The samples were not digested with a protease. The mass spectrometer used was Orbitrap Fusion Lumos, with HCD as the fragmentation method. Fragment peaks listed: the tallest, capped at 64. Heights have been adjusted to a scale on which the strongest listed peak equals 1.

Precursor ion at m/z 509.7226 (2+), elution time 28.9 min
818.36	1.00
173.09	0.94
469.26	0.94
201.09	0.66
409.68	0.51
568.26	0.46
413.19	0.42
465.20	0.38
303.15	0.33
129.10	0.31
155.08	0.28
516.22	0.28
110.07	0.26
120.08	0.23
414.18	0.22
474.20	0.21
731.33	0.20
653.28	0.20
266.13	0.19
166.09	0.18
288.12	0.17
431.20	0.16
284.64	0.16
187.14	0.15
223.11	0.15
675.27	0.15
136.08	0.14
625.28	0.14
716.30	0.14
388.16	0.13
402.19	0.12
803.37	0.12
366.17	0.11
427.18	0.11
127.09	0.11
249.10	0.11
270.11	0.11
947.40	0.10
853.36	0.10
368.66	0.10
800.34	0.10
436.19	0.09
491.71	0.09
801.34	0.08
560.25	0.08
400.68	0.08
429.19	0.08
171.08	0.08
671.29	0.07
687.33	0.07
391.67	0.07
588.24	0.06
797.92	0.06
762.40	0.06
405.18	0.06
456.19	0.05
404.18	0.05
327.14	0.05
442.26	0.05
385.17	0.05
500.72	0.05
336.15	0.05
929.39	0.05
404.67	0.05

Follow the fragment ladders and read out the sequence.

Precursor m/z 509.7226, charge 2+, neutral mass 1017.431 Da.

Reading the y ions from the C-terminus, with water plus a proton (19.018) as the start:
y1 166.09: +147.07 = F
y2 303.15: +137.06 = H
y3 431.20: +128.05 = Q
y4 568.26: +137.06 = H
y5 731.33: +163.07 = Y
y6 818.36: +87.03 = S
y7 947.40: +129.04 = E
Gap from the last y ion to MH+: 71.04 = A

Start at 1.007 (a proton) and follow the b series from the N-terminus:
b2 201.09: +200.08 = a gap that may be A + E (this step gives no order)
b3 288.12: +87.03 = S
b5 588.24: +300.12 = a gap that may be H + Y, or N + W (this step gives no order)
b6 716.30: +128.06 = Q
b7 853.36: +137.06 = H
From the last b ion to the whole peptide (MH+, less water): 147.07 = F

The peptide matched here is AESYHQHF; its mass is calculated as 1017.430 Da.

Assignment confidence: 99%
Interpreted peaks:
- y1, 166.09
- y2, 303.15
- y3, 431.20
- y4, 568.26
- y4^2, 284.64
- y5, 731.33
- y5^2, 366.17
- y6, 818.36
- y6^2, 409.68
- y7, 947.40
- y7^2, 474.20
- b2, 201.09
- b3, 288.12
- b5, 588.24
- b6, 716.30
- b7, 853.36
- b7^2, 427.18
- y3-17, 414.18
- y6-18, 800.34
- y6-17, 801.34
- y6-18^2, 400.68
- y7-18, 929.39
- y7-18^2, 465.20
- b3-18, 270.11
- a2, 173.09
- a5, 560.25
- prec-18^2, 500.72
- HQ internal, 266.13
- SYH internal, 388.16
- YHQ internal, 429.19
- SYHQ internal, 516.22
- imm(H), 110.07
- imm(F), 120.08
- imm(Y), 136.08